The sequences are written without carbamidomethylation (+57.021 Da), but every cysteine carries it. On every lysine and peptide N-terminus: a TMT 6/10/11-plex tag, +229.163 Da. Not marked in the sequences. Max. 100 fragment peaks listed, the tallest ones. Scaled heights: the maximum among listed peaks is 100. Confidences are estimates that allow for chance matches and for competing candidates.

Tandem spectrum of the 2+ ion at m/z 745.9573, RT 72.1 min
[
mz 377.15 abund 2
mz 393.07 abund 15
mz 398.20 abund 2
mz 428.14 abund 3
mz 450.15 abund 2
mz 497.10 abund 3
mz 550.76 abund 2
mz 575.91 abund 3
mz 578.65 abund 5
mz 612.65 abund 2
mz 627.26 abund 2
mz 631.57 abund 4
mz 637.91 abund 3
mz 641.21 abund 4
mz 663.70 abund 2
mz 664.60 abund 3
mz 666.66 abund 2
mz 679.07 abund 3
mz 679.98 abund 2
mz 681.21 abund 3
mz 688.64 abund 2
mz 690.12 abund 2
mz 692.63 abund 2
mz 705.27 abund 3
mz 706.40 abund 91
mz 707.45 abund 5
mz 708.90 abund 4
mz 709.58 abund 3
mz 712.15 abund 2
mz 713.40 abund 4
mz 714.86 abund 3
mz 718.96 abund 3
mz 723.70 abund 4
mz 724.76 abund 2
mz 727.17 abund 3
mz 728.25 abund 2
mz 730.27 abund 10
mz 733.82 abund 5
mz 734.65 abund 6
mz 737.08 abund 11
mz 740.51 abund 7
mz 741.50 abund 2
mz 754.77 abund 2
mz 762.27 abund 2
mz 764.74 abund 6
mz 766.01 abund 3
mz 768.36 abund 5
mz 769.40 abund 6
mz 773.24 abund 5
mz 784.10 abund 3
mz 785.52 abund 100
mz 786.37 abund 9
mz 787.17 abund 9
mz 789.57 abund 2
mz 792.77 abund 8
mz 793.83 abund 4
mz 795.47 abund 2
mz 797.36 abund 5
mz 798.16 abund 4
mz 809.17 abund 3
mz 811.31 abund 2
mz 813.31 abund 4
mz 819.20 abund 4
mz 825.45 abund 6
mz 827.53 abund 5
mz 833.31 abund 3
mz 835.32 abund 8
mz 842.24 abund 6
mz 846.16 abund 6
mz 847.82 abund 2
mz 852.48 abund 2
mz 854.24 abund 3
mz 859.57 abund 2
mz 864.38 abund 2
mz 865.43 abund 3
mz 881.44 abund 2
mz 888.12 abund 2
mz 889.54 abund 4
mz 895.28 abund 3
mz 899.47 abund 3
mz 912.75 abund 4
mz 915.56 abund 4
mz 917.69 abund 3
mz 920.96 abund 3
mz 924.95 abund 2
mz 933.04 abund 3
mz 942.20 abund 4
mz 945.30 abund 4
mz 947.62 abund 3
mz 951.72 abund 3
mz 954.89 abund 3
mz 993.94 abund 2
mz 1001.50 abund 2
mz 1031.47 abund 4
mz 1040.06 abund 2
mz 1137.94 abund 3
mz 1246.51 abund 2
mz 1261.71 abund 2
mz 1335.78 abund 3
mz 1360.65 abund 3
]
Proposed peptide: FITDPGVRK [0.85]
Modifications: only the fixed ones
Theoretical neutral mass: 1489.9022 Da
Mass error: -1.5 ppm
Share of listed intensity explained: 43%
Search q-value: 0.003
Protein's organism: Homo sapiens
Order taken from the database: F1-D4, P5-G6, V7-K9
Matched peaks: y3 (631.57), y5 (785.52), y5++ (393.07), b4 (706.40), p-H2O++ (737.08), b4 isotope (707.45), y5 isotope (786.37)

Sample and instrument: The origin of the sample is Homo sapiens. enzyme=trypsin. The instrument in this experiment was Orbitrap Fusion; ions were fragmented by CID. Fragment tolerance: 0.5 m/z.